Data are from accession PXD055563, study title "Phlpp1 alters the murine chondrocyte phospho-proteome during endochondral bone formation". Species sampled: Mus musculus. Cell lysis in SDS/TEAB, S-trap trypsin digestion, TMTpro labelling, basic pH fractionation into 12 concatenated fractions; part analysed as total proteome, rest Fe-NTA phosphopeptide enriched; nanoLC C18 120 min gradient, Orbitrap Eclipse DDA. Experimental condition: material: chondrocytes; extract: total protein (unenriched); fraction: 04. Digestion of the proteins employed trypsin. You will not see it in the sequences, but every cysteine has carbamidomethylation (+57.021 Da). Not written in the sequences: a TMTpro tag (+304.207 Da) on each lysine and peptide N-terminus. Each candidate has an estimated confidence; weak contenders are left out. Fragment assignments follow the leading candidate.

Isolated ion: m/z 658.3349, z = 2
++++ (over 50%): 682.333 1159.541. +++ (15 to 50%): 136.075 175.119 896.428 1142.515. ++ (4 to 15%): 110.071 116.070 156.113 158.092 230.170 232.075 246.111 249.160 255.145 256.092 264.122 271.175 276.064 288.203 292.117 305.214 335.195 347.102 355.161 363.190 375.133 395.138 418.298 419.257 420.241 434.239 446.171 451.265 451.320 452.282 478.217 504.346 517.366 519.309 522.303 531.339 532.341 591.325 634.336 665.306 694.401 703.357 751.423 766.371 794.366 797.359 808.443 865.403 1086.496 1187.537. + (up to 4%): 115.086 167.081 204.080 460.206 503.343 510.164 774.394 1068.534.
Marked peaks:
682.33 → y5+
175.12 → y1+
896.43 → y7+
136.08 → Y immonium
634.34 → b3+
271.18 → y2-NH3+
794.37 → b4+
865.40 → b5+
395.14 → int. CAY
305.21 → whole tag
232.08 → int. CA
158.09 → y1-NH3+
420.24 → b1+
434.24 → y3-NH3+
519.31 → b2+
288.20 → y2+
347.10 → int. DCA
797.36 → y6+
375.13 → int. VDC
276.06 → int. DC
766.37 → a4+
665.31 → y5-NH3+
451.27 → y3+
522.30 → y4+
446.17 → int. VDCA
204.08 → int. CA-CO
510.16 → int. DCAY
Possible peptides: {"DVDCAYLR": 0.99}
Chemical formula: C50[13C]7H91N13[15N]2O18S; Theoretical neutral mass: 1314.6563 Da; Mass error: -0.8 ppm; Matched intensity: 52%; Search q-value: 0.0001; Order not shown by the fragments: none